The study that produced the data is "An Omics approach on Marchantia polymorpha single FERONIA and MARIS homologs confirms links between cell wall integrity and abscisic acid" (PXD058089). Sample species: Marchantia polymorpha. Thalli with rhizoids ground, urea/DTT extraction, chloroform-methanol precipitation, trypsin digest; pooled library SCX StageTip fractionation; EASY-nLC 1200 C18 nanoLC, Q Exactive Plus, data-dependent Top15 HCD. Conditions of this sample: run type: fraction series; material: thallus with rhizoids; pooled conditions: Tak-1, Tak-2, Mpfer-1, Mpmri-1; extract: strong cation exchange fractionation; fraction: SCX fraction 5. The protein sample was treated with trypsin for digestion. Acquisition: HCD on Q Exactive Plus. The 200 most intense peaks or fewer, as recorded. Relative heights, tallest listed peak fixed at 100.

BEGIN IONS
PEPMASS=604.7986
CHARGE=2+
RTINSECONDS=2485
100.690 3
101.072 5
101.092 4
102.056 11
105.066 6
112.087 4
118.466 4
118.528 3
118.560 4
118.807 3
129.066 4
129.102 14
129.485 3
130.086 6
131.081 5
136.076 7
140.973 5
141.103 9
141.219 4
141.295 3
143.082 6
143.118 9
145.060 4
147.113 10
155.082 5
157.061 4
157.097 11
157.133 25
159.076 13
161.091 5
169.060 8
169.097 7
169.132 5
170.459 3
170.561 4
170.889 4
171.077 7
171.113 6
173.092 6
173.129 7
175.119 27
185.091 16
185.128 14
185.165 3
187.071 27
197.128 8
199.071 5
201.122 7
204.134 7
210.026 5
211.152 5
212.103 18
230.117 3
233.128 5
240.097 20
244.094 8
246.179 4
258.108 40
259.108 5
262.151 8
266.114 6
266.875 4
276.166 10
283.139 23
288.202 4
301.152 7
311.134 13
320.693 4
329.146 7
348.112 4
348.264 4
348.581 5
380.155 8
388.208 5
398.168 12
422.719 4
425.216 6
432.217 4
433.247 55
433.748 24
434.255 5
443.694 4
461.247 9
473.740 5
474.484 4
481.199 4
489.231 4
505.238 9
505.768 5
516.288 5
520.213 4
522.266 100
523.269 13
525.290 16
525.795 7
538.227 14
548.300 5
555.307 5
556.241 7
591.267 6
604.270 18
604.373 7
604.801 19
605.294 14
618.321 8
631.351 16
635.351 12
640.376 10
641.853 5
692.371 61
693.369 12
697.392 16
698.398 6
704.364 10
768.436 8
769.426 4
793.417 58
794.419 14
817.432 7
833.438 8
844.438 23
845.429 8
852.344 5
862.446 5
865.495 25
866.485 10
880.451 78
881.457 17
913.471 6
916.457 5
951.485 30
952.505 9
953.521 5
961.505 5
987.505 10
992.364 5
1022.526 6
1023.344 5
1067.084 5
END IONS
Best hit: EGAASTGLPYSR [firm]
Modifications: none; Chemical formula: C51H81N15O19; Mass error: -0.6 ppm; Intensity explained: 47%; Cleavages seen: 10 of 11; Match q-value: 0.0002; Observed mass: 1207.583 Da; Stretches of unproven order: E1-G2
Identified fragments: int GA-CO = 101.07, a1+ = 102.06, immonium R-NH3 = 112.09, int GA = 129.07, immonium Y = 136.08, int AA = 143.08, int GL-CO = 143.12, a2+ = 159.08, b2-H2O+ = 169.06, int GL = 171.11, y1+ = 175.12, b2+ = 187.07, b3-H2O+ = 240.10, b3+ = 258.11, b3+ 13C = 259.11, y2+ = 262.15, a4+ = 301.15, b4-H2O+ = 311.13, b4+ = 329.15, y7-H2O++ = 388.21, b5-H2O+ = 398.17, y3+ = 425.22, y8-NH3++ = 432.22, y4-NH3+ = 505.24, y4+ = 522.27, y4+ 13C = 523.27, b7-H2O+ = 556.24, precursor++ = 604.80, y5-NH3+ = 618.32, y5+ = 635.35, y6+ = 692.37, y6+ 13C = 693.37, y7+ = 793.42, y7+ 13C = 794.42, y8-H2O+ = 862.45, y8+ = 880.45, y8+ 13C = 881.46, y9+ = 951.49, y10+ = 1022.53